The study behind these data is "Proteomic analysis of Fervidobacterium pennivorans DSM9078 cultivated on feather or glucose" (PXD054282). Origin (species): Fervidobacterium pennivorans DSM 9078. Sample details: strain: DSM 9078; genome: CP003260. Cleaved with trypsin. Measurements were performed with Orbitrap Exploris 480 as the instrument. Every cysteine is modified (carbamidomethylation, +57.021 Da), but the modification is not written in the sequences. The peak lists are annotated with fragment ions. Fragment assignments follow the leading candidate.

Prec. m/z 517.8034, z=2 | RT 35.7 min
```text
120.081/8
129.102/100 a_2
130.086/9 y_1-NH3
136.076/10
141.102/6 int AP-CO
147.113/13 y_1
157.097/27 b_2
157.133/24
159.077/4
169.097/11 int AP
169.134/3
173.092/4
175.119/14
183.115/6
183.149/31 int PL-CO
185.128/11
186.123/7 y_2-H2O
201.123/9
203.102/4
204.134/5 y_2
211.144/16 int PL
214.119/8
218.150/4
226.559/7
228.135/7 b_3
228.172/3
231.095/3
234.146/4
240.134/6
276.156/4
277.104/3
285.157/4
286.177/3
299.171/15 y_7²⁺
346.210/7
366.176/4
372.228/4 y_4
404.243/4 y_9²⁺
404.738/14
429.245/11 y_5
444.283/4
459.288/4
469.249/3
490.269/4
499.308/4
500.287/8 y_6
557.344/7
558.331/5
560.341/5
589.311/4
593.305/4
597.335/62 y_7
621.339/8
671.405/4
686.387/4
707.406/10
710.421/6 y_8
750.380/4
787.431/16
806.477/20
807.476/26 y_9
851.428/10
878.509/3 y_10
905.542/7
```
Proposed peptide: GVAPLPAGPAGK
Confidence in the match: near certain, 99%
Competing matches: none found
Elemental formula: C47H79N13O13; Monoisotopic mass: 1033.5920 Da; Precursor mass error: +0.2 ppm; Intensity explained: 55%; Bond coverage: 9 of 11; Source protein: Carbohydrate ABC transporter substrate-binding protein, CUT1 family (Ferpe_0504, H9UAU9); Protein positions: 282-293; Termini: one end was not made by the enzyme